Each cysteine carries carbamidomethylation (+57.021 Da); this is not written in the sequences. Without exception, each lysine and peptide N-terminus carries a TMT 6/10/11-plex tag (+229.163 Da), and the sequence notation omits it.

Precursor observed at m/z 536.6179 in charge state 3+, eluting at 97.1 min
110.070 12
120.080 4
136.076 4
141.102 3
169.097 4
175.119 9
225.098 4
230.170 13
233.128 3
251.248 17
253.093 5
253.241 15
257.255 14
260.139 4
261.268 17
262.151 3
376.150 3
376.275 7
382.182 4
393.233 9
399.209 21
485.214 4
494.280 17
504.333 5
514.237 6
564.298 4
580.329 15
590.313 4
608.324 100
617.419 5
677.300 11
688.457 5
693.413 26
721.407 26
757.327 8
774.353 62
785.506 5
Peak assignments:
175.119 → y(1)
262.151 → y(2)
399.209 → y(3)
514.237 → y(4)
677.300 → y(5)
774.353 → y(6)
393.233 → b(1)
494.280 → b(2)
608.324 → b(3)
721.407 → b(4)
382.182 → y(3)-NH3
757.327 → y(6)-NH3
590.313 → b(3)-H2O
580.329 → a(3)
693.413 → a(4)
225.098 → HS internal
253.093 → DH internal
376.150 → PYD internal
110.070 → imm(H)
136.076 → imm(Y)
230.170 → whole tag
Interpretation: YTNILPYDHSR
How sure: high
Precursor error: +0.8 ppm
Share of listed intensity explained: 76%
Backbone bonds with an ion: 10 of 10
Protein: Mitochondria-eating protein (MGAL_10B062351, A0A8B6E895)
Position in protein: 538-548
Order taken from the database: none

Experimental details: The sample comes from Mytilus galloprovincialis. The sample: run type: fraction series; material: gills; mixed conditions: control, solvent control (acetone) and TDCPP 10 µg/L at 7 and 28 days; extract: high pH reversed-phase peptide fraction; fraction: fraction 4. Digested with trypsin. Instrument for these spectra: LTQ Orbitrap Elite.